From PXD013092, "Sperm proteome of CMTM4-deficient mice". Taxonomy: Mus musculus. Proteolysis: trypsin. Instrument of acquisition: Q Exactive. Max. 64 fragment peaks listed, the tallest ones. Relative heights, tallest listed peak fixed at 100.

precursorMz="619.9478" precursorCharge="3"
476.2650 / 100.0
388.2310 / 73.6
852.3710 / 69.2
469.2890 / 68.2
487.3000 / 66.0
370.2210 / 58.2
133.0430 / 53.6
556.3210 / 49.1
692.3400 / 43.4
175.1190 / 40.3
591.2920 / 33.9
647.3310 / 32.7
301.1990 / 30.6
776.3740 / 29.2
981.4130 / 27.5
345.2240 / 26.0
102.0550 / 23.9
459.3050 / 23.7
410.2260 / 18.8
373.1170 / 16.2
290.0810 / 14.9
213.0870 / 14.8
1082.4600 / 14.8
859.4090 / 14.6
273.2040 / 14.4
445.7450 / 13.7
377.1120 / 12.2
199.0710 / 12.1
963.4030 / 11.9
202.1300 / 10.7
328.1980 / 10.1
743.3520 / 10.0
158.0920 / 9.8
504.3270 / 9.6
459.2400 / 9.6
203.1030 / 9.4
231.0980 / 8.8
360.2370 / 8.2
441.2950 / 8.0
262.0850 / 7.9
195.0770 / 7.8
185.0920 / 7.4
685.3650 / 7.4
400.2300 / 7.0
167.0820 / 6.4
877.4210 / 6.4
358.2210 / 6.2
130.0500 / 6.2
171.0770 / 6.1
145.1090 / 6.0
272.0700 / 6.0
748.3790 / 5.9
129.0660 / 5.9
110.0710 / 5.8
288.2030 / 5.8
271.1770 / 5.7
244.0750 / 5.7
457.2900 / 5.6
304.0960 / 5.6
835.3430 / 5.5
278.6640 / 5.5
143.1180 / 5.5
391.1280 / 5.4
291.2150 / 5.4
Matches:
* (itraq4)-GVSVC(cam)ETEC(cam)TDMGLR (0.99)
Modified residues: an iTRAQ 4-plex tag on the N-terminus, carbamidomethylation on C5 and carbamidomethylation on C9
Chemical formula: C70[13C]3H124N21[15N]O28S3
Monoisotopic mass: 1856.8189 Da
Precursor mass error: +1.5 ppm
Bond coverage: 14 of 14
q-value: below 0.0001
Source protein: Mitochondrial amidoxime reducing component 2 (Mtarc2, Q922Q1)
Residues: 70-84
Measured neutral mass: 1856.822 Da
Order not shown by the fragments: none
Peak identities: {"175.1190": "y(1)", "288.2030": "y(2)", "345.2240": "y(3)", "476.2650": "y(4)", "591.2920": "y(5)", "692.3400": "y(6)", "852.3710": "y(7)", "981.4130": "y(8)", "1082.4600": "y(9)", "202.1300": "b(1)", "301.1990": "b(2)", "388.2310": "b(3)", "487.3000": "b(4)", "647.3310": "b(5)", "776.3740": "b(6)", "877.4210": "b(7)", "158.0920": "y(1)-NH3", "271.1770": "y(2)-NH3", "328.1980": "y(3)-NH3", "459.2400": "y(4)-NH3", "835.3430": "y(7)-NH3", "963.4030": "y(8)-H2O", "370.2210": "b(3)-H2O", "469.2890": "b(4)-H2O", "859.4090": "b(7)-H2O", "273.2040": "a(2)", "360.2370": "a(3)", "459.3050": "a(4)", "748.3790": "a(6)", "203.1030": "internal-ET-CO", "213.0870": "internal-ET-H2O", "231.0980": "internal-ET", "244.0750": "internal-C(cam)T-H2O", "262.0850": "internal-C(cam)T", "272.0700": "internal-C(cam)E-H2O", "290.0810": "internal-C(cam)E", "304.0960": "internal-DMG", "373.1170": "internal-C(cam)ET-H2O", "377.1120": "internal-C(cam)TD", "391.1280": "internal-C(cam)ET", "102.0550": "immonium E", "133.0430": "immonium C(cam)", "145.1090": "whole tag"}